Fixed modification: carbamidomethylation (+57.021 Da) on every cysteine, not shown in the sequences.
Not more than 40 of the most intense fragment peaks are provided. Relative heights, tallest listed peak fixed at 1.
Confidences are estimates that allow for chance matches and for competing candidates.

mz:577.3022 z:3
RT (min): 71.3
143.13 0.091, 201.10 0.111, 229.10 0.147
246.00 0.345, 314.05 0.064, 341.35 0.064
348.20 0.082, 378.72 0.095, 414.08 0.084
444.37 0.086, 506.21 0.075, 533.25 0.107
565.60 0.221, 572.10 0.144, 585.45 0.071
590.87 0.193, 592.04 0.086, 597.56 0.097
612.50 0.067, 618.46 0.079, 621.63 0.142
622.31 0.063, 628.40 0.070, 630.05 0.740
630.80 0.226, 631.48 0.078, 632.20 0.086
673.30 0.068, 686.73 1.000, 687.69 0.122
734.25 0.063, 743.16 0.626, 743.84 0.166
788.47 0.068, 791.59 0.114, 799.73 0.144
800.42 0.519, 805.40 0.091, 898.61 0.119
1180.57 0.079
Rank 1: MNIIEQLEREEVAR [secure]
PTMs: none; Molecular formula: C72H124N22O25S; Monoisotopic mass: 1728.8829 Da; Precursor error: +1.1 ppm; Explained intensity: 54%; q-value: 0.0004; Organism: Methylorubrum extorquens; Precursor neutral mass: 1728.885 Da; Order not shown by the fragments: N2-I3, Q6-R14
Identified fragments: 565.60 [y9^2], 630.05 [y10^2], 686.73 [y11^2], 800.42 [y13^2], 585.45 [y5-H2O], 341.35 [b3-H2O], 229.10 [b2-NH3 or y2-NH3], 246.00 [b2 or y2], 743.16 [y12^2 or b12^2]

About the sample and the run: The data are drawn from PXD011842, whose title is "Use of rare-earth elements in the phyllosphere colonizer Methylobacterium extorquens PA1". The sample was prepared from Methylorubrum extorquens PA1. The sample: strain: PA1; material: bacterial cells. The proteins had been digested by trypsin. The fragmentation method was HCD, and the measurements were made on Orbitrap Fusion. MS2 resolution: low (0.5 m/z tolerance).